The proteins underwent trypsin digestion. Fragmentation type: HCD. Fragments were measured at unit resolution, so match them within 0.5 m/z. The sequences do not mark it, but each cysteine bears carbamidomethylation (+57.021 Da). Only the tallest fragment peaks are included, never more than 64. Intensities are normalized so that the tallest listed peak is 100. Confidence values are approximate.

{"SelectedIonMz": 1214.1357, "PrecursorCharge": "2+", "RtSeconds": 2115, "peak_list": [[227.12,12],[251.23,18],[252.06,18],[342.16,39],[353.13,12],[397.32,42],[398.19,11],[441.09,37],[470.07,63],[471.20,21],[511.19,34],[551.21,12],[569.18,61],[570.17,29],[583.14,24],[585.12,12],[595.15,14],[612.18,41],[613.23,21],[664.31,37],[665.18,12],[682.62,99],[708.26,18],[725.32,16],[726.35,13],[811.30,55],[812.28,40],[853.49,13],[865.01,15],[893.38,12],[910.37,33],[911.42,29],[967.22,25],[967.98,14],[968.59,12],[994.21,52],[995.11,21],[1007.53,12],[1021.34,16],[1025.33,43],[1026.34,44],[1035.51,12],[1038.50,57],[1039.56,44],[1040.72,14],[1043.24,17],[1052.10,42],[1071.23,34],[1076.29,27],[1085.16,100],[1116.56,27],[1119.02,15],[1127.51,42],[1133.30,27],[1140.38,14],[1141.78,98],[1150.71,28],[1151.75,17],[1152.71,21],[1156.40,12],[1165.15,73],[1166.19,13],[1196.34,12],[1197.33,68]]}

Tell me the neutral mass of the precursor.
Mass (neutral) 2426.257 Da, computed as (m/z − 1.00728) × 2.

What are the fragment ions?
397.32 is y3; 511.19 is y4; 612.18 is y5; 725.32 is y6; 853.49 is y7; 1038.50 is y9; 994.21 is y17^2; 441.09 is b4; 569.18 is b5; 811.30 is b7; 910.37 is b8; 1025.33 is b9; 708.26 is y6-NH3; 551.21 is b5-H2O; 664.31 is b6-H2O; 893.38 is b8-NH3; 398.19 is y3 13C; 570.17 is b5 13C; 613.23 is y5 13C; 1039.56 is y9 13C

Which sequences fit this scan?
VPEDKIEVDNHIANQITNHIK, probability 99%

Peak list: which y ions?
y3, y4, y5, y6, y7, y9 and y17.